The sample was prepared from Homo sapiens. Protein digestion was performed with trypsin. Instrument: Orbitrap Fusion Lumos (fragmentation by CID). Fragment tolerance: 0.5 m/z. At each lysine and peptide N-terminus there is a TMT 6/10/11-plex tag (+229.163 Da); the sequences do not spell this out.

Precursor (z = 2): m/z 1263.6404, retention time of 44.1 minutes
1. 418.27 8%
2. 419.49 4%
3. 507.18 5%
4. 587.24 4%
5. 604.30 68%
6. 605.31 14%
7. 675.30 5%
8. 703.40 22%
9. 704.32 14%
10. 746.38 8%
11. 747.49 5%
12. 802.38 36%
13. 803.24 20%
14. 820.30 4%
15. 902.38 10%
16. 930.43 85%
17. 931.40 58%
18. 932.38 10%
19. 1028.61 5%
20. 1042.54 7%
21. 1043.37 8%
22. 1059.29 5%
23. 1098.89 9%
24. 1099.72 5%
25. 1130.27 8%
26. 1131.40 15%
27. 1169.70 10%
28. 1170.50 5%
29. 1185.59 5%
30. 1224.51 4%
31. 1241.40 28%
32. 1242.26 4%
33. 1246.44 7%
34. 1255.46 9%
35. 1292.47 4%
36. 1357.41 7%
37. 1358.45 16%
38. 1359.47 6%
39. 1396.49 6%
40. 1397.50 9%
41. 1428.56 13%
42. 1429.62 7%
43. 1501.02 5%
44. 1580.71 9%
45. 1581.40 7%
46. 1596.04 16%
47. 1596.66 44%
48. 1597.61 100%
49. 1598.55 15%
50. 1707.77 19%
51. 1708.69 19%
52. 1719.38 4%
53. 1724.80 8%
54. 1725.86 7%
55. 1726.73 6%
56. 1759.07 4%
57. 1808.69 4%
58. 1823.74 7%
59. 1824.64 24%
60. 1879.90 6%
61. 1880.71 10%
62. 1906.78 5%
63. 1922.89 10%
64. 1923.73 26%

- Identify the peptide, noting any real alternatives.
  TASDVVQPAAVQAQGQVNDENR (almost certain, 99%)

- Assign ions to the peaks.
  418.27,y3
587.24,b4-NH3
604.30,b4
605.31,b4 M+1
675.30,a5
703.40,b5
746.38,y6
802.38,b6
803.24,b6 M+1
902.38,a7
930.43,b7
931.40,y8
932.38,y8 M+1
1042.54,y9-NH3
1098.89,y21++
1169.70,b10
1170.50,b10 M+1
1255.46,p-NH3++
1428.56,y13
1429.62,y13 M+1
1596.66,y15
1707.77,y16-NH3
1708.69,y16-NH3 M+1
1724.80,y16
1725.86,y16 M+1
1823.74,y17
1879.90,b17
1922.89,y18

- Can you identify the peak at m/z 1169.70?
  You are looking at b10 at m/z 1169.70, which corresponds to the first 10 residues (TASDVVQPAA), charge 1+.

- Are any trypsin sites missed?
  None were missed.

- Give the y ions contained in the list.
  y3, y6, y8, y13, y15, y16, y17, y18 and y21.